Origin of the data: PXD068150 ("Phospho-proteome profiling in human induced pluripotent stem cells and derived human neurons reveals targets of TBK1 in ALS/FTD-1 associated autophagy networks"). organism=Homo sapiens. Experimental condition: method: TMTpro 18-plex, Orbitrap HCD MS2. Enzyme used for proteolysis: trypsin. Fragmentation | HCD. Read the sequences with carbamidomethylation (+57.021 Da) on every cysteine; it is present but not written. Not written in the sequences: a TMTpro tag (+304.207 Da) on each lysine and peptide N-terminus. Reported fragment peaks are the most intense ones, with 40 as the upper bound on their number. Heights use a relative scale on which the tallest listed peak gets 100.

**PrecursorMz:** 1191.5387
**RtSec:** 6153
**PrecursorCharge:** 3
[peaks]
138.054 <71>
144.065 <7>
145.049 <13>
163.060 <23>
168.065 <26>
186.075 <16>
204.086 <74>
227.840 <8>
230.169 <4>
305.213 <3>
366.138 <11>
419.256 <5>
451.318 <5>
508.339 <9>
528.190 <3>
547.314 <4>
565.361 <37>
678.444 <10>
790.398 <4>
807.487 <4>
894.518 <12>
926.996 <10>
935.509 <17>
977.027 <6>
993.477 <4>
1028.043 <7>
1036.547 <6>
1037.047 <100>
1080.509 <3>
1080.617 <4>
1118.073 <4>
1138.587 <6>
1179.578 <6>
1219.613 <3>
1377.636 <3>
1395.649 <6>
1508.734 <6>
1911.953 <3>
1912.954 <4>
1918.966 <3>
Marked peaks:
ion	m/z
oxonium HexNAc fragment	138.054
oxonium HexNAc fragment	144.065
oxonium HexNAc-2H2O	168.065
oxonium HexNAc-H2O	186.075
oxonium HexNAc	204.086
whole tag	305.213
oxonium HexHexNAc	366.138
b1+	419.256
y1+	451.318
y2+	508.339
oxonium Hex2HexNAc	528.190
b2+	547.314
y3+	565.361
y4+	678.444
b4+	790.398
y5+	807.487
y6+	894.518
Y0++	935.509
Y1++	1037.047
y8+	1080.617
Y2++	1138.587
Y3++	1219.613
Suggested sequence: NQN[Glycan:HexNAc2Hex8]ESVSEIGGK, fairly high, 90%
Modifications: an N-glycan of composition HexNAc2Hex8 on N3; Molecular formula: C130[13C]14H240N20[15N]4O78; Monoisotopic mass: 3571.5902 Da; Mass error: +1.1 ppm; Matched intensity: 78%; Cleavages seen: 9 of 11; Organism: Homo sapiens; Order not shown by the fragments: N3-E4, S5-V6